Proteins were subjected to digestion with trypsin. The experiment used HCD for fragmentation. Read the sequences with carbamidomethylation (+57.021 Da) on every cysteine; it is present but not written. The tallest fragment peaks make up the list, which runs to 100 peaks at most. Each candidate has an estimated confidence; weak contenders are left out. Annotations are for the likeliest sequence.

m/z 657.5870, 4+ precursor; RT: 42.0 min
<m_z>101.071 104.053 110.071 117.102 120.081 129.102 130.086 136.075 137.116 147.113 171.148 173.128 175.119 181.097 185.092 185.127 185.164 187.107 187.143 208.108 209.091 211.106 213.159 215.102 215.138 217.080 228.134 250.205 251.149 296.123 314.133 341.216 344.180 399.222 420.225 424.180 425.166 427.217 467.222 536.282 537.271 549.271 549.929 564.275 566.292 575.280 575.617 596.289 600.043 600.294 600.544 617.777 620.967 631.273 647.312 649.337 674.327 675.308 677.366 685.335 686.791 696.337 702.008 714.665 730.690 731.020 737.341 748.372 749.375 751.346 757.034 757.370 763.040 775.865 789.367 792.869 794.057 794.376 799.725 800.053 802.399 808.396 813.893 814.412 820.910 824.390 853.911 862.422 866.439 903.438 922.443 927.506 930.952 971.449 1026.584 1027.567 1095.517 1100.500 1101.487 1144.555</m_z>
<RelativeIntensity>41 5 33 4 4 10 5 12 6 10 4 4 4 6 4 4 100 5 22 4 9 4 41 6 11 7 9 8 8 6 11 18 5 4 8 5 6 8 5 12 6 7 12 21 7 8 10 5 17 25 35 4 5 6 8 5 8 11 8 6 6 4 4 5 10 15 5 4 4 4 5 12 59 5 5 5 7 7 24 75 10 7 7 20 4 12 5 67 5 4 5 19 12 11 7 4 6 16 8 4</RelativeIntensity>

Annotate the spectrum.
* 101.071 = immonium Q
* 104.053 = immonium M
* 110.071 = immonium H
* 129.102 = y1-H2O
* 130.086 = y1-NH3
* 147.113 = y1
* 185.164 = a2
* 213.159 = b2
* 296.123 = internal PSE-H2O
* 314.133 = internal PSE
* 341.216 = b3
* 420.225 = y3
* 427.217 = internal PSEL
* 467.222 = internal SELH
* 549.271 = y4
* 564.275 = internal PSELH
* 575.280 = y14+++
* 575.617 = y14+++ M+1
* 620.967 = y15+++
* 677.366 = y5
* 730.690 = y18+++
* 731.020 = y18+++ M+1
* 748.372 = y12++
* 763.040 = y19+++
* 792.869 = b14-NH3++
* 813.893 = y13++
* 814.412 = y6
* 853.911 = y14-NH3++
* 862.422 = y14++
* 922.443 = y15-NH3++
* 927.506 = y7
* 930.952 = y15++
* 1026.584 = y8
* 1095.517 = y18++

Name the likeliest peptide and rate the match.
LVQPSELHPMACTHVLHKECIK
Confidence: almost certain, 99%
Competing matches: n/a

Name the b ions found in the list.
b2 and b3.

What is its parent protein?
RING finger protein 214 (RNF214, Q8ND24), residues 664 to 685.

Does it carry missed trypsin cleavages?
1 (after K18).

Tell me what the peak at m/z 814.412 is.
Identity of m/z 814.412: y6 - the last 6 residues (HKECIK), charge 1+.